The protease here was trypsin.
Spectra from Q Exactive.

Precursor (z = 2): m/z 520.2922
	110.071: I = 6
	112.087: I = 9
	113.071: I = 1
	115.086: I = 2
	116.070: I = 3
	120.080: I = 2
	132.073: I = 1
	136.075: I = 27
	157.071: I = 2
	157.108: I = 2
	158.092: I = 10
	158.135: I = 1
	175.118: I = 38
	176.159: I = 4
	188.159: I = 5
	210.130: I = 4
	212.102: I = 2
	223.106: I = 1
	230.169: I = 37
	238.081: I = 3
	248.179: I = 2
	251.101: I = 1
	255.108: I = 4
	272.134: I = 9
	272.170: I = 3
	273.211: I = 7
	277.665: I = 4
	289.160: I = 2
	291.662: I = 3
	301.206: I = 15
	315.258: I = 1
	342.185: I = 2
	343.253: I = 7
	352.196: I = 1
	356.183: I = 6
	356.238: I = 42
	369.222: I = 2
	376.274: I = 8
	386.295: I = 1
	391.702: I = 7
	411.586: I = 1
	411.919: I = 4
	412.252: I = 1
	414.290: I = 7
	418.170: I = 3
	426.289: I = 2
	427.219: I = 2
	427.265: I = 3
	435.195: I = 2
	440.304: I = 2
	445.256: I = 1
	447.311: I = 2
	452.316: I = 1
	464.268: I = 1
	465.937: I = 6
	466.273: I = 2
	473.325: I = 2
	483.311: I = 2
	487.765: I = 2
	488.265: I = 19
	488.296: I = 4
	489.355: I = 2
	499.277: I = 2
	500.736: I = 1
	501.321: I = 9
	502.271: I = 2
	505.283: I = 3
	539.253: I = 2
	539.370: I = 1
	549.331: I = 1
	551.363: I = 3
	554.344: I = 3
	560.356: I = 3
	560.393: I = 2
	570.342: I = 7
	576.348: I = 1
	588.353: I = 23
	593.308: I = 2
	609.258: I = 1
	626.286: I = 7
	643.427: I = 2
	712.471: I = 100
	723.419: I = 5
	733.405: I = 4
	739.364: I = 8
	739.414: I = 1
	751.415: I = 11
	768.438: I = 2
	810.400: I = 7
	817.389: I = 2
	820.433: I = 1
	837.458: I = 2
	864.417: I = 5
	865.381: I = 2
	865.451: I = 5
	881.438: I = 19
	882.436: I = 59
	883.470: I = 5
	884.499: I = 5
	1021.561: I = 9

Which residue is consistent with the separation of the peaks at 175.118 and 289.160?
The spacing of 114.042 matches asparagine (N), whose residue mass is 114.043.

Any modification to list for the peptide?
Reportable modification: yes; a TMT 6/10/11-plex tag on the N-terminus.

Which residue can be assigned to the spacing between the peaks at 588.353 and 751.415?
For a gap of 163.062, the match is tyrosine (Y), with residue mass 163.063.

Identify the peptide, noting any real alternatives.
(tmt)-ALSSYNR 0.99

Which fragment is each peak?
{"175.118": "y1", "230.169": "cleaved tag", "136.075": "imm. Y", "588.353": "b4", "301.206": "b1", "751.415": "b5", "158.092": "y1-NH3", "501.321": "b3", "272.134": "y2-NH3", "112.087": "imm. R-NH3", "739.364": "y6", "570.342": "b4-H2O", "626.286": "y5", "414.290": "b2", "273.211": "a1", "865.451": "b6", "723.419": "a5", "733.405": "b5-H2O", "560.356": "a4", "483.311": "b3-H2O", "473.325": "a3", "837.458": "a6", "157.108": "y1-H2O", "539.253": "y4", "289.160": "y2", "435.195": "y3-NH3", "386.295": "a2", "609.258": "y5-NH3"}

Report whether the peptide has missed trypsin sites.
None present.

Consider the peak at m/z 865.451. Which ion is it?
Identity of m/z 865.451: b6 - the first 6 residues (ALSSYN), charge 1+.